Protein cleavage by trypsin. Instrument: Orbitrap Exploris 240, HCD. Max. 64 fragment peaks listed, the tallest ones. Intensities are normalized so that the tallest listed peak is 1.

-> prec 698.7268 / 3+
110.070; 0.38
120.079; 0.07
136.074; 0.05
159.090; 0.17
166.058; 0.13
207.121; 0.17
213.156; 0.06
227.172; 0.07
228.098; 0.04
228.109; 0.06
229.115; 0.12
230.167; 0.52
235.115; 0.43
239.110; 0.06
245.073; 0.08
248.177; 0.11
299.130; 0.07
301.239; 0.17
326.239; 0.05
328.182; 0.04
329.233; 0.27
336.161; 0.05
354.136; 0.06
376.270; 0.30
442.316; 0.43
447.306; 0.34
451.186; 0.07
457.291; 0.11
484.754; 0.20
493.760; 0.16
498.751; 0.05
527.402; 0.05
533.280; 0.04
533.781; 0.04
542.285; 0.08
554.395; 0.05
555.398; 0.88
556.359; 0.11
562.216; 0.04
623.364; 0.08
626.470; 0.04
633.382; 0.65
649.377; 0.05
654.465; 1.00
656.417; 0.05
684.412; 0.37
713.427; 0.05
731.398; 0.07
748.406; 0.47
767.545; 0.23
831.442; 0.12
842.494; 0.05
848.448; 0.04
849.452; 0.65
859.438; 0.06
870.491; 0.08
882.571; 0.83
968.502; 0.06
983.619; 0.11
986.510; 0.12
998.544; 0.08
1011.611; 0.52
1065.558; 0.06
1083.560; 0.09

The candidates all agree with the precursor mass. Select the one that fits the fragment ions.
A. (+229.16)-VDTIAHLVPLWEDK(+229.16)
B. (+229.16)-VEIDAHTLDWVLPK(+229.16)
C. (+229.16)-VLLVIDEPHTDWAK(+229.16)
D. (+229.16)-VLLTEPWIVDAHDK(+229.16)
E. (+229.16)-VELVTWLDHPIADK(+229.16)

The answer is C.

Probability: 0.99
Ion assignments:
m/z 110.070: immonium H
m/z 159.090: immonium W
m/z 207.121: internal PH-CO
m/z 213.156: internal LV
m/z 227.172: internal LL
m/z 229.115: internal ID
m/z 230.167: intact tag
m/z 235.115: internal PH
m/z 239.110: internal HT
m/z 245.073: internal DE
m/z 301.239: a1
m/z 326.239: internal LLV
m/z 328.182: internal VID
m/z 329.233: b1
m/z 336.161: internal PHT
m/z 354.136: internal HTD
m/z 376.270: y1
m/z 442.316: b2
m/z 447.306: y2
m/z 451.186: internal PHTD
m/z 484.754: y6-H2O^2
m/z 493.760: y6^2
m/z 527.402: a3
m/z 533.280: y7-H2O^2
m/z 533.781: y7-H2O^2 iso1
m/z 542.285: y7^2
m/z 555.398: b3
m/z 623.364: b9^2
m/z 626.470: a4
m/z 633.382: y3
m/z 654.465: b4
m/z 731.398: b11^2
m/z 748.406: y4
m/z 767.545: b5
m/z 831.442: y5-H2O
m/z 849.452: y5
m/z 882.571: b6
m/z 968.502: y6-H2O
m/z 983.619: a7
m/z 986.510: y6
m/z 1011.611: b7
m/z 1065.558: y7-H2O
m/z 1083.560: y7